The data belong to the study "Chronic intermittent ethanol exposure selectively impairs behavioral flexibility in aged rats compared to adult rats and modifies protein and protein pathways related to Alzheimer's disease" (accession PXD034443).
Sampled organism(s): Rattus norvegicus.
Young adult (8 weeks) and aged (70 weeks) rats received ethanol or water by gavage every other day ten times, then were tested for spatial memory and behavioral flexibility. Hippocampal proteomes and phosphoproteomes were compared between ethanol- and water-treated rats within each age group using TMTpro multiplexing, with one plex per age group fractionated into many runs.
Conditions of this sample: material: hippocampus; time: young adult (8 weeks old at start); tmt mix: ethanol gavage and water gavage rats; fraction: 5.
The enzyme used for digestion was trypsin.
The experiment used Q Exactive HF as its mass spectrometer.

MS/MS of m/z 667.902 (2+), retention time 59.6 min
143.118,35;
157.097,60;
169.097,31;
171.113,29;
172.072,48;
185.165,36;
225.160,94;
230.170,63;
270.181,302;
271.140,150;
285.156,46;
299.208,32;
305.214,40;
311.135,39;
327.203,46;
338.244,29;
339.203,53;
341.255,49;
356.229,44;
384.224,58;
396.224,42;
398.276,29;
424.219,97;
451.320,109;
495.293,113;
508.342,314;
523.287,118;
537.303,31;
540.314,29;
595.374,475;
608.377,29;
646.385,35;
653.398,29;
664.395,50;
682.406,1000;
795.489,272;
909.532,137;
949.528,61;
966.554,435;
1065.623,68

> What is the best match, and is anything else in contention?
VGIVGNLSSGK[TMTpro] (secure, 99%)

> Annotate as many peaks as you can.
451.320 y1, 508.342 y2, 595.374 y3, 682.406 y4, 795.489 y5, 909.532 y6, 966.554 y7, 1065.623 y8, 157.097 b2, 270.181 b3, 540.314 b6, 653.398 b7, 664.395 y4-H2O, 949.528 y7-NH3, 523.287 b6-NH3, 143.118 int GI-CO, 171.113 int GI, 172.072 int GN, 271.140 int VGN, 285.156 int GNL, 327.203 int GIVG, 384.224 int IVGN, 305.214 whole tag